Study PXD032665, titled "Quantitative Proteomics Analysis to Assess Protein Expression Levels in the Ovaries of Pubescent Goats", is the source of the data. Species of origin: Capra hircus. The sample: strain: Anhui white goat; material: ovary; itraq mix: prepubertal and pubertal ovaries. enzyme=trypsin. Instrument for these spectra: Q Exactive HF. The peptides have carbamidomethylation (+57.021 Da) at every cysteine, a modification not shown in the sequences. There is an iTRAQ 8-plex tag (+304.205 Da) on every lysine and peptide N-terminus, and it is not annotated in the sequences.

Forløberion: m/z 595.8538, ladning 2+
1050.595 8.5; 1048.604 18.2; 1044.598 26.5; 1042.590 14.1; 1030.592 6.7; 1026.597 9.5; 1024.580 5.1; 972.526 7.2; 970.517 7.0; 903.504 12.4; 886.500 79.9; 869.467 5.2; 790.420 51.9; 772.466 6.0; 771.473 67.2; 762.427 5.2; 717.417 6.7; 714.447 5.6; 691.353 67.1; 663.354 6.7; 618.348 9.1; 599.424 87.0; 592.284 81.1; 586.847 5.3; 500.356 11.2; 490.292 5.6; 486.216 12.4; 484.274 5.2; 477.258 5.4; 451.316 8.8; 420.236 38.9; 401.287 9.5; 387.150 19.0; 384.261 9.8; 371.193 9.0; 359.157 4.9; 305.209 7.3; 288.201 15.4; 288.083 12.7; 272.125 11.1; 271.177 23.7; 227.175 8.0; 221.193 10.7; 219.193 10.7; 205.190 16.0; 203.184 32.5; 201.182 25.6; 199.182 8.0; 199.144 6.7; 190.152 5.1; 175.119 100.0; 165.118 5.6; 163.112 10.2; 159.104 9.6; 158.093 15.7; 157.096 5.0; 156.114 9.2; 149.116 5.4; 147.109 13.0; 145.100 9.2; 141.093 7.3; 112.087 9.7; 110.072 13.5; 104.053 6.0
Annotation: y1 +R at 175.119; y2 +L at 288.201; y3 +I at 401.287; y4 +V at 500.356; y5 +V at 599.424; y6 +D at 714.447; y7 +G at 771.473; b1 +D at 420.236; b2 +G at 477.258; b3 +D at 592.284; b4 +V at 691.353; b5 +V at 790.420; b6 +I at 903.504; y1-NH3 at 158.093; y2-NH3 at 271.177; y3-NH3 at 384.261; a4 at 663.354; a5 at 762.427; parent-H2O²⁺ at 586.847; internal VV at 199.144; internal IL-CO at 199.182; internal IL at 227.175; internal GDV at 272.125; internal GDVV at 371.193; immonium R-NH3 at 112.087; intact tag at 305.209
Ranked matches:
1) DGDVVILR, probability 99%
Molecular formula: C45[13C]7H91N14[15N]O16
Intensity explained: 59%
Cleavages seen: 7 of 7
Residues whose order the peaks leave open: none